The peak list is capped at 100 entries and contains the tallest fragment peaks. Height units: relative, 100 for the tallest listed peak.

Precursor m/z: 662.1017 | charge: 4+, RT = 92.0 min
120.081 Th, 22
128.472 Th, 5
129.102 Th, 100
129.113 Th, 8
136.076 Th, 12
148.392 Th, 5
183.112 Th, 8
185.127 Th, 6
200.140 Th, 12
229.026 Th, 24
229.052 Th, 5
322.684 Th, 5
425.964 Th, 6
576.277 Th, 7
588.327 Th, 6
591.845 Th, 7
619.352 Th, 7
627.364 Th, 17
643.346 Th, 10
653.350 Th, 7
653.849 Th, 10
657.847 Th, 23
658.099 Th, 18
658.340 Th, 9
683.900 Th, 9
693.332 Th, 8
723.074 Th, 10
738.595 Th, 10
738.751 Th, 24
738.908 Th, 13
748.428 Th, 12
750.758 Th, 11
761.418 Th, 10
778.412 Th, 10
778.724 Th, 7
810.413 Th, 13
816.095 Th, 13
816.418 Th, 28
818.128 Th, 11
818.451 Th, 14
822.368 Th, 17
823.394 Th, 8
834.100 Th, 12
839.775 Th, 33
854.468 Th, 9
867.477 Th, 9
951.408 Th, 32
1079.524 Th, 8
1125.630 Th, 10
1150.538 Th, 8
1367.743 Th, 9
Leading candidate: KALSLARALEEALEAKEEFERQN
Reliability: 0.90
Could also be: none in contention
Modifications: none; Monoisotopic mass: 2644.3820 Da; Precursor error: -1.6 ppm; Protein match: Myosin-10 (MYH10, P35580); Organism: Homo sapiens; Residues whose order the peaks leave open: L3-E11, F19-N23
Fragment annotation: 120.081 F immonium; 129.113 R immonium; 183.112 b2-NH3; 200.140 b2; 591.845 b11(2+); 627.364 b12(2+); 657.847 precursor-NH3(4+); 658.099 precursor-NH3(4+) iso1; 683.900 b13(2+); 693.332 y5; 748.428 b14(2+); 816.095 y21(3+); 822.368 y6; 839.775 y22(3+); 951.408 y7; 1079.524 y8; 1150.538 y9

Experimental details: Species sampled: Homo sapiens. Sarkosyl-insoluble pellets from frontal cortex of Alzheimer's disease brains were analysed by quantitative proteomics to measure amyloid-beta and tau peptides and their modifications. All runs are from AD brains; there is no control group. Sample details: material: frontal cortex; clinical group: Alzheimer's disease. Cleaved with Lys-N. Instrument: Orbitrap Eclipse, HCD.